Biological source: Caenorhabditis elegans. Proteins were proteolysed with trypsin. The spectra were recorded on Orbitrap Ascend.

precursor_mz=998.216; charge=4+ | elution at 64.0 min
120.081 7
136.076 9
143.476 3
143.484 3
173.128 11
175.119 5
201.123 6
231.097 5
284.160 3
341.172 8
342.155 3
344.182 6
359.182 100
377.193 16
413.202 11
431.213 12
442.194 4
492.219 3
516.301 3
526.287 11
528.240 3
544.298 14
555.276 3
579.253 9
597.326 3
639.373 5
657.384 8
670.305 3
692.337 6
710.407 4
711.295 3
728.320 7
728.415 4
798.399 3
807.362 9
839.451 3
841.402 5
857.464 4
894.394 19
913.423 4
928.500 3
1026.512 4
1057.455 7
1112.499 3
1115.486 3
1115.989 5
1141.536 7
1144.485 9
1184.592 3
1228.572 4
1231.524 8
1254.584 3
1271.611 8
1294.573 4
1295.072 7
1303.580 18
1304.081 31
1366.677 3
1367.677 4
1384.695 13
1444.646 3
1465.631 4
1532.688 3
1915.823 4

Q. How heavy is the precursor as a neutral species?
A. Result 3988.835 Da; calc: (m/z − 1.00728) × 4.

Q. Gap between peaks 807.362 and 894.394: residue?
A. Subtraction gives 87.032, which matches the residue mass of serine (S) (87.032).

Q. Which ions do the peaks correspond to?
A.
imm F	120.08
imm Y	136.08
a2	173.13
y1	175.12
b2	201.12
int(TE)	231.10
b3-H2O	284.16
int(ITE)	344.18
y2-H2O	359.18
y2	377.19
b4-H2O	413.20
b4	431.21
int(PSEQ)	442.19
y3	492.22
a5	516.30
b5-H2O	526.29
b5	544.30
int(PSEQI)	555.28
y4	579.25
b6-H2O	639.37
b6	657.38
int(PSEQID)	670.31
y5	692.34
b7-H2O	710.41
b7	728.42
y6	807.36
b8-H2O	839.45
b8	857.46
y7	894.39
b9	928.50
y8	1057.46
y9	1144.49
y10	1231.52
b12-NH3	1254.58
b12	1271.61
y22-H2O(2+)	1294.57
y22-NH3(2+)	1295.07
y22(2+)	1303.58
y22(2+) 13C	1304.08
b13-H2O	1366.68
b13-NH3	1367.68
b13	1384.70
y12	1465.63

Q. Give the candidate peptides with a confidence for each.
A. SITEIIAEADNNIPSEQIDKDIDSFSSYSDISDW(ox)R, probable